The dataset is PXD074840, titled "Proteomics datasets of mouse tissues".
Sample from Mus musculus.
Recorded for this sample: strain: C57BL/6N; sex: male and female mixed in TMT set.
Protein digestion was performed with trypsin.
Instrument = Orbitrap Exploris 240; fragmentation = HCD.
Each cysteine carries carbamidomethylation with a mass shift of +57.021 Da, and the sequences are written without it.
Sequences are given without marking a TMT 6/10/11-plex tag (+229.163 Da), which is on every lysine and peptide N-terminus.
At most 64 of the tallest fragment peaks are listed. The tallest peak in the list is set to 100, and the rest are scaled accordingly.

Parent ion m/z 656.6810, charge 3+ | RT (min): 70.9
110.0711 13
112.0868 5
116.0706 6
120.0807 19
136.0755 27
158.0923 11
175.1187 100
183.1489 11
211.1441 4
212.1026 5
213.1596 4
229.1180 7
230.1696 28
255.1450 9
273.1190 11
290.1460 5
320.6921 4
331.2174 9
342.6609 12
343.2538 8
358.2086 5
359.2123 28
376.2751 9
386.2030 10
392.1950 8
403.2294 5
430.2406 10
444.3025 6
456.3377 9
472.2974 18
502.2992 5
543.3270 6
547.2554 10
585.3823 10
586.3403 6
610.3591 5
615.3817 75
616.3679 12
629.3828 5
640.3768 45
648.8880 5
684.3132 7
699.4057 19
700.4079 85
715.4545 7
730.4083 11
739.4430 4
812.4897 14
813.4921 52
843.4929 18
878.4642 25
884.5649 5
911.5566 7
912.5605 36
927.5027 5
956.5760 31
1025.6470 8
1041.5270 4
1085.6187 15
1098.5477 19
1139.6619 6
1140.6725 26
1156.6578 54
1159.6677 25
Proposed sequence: IICFDYGMVPISAPR
Chance of being right: 99%
Precursor error: +0.0 ppm | Share of listed intensity explained: 33% | Bond coverage: 11 of 14 | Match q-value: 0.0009 | Organism: Mus musculus | Residues whose order the peaks leave open: F4-D5, S12-P14
Labelled peaks: 112.09 -> Imm-R-NH3, 120.08 -> Imm-F, 136.08 -> Imm-Y, 158.09 -> y1-NH3, 175.12 -> y1, 230.17 -> cleaved tag, 255.15 -> y2-NH3, 320.69 -> y6²⁺, 343.25 -> b1, 430.24 -> y4, 456.34 -> b2, 543.33 -> y5, 616.37 -> b3, 640.38 -> y6, 739.44 -> y7, 878.46 -> b5, 927.50 -> y9, 1041.53 -> b6, 1098.55 -> b7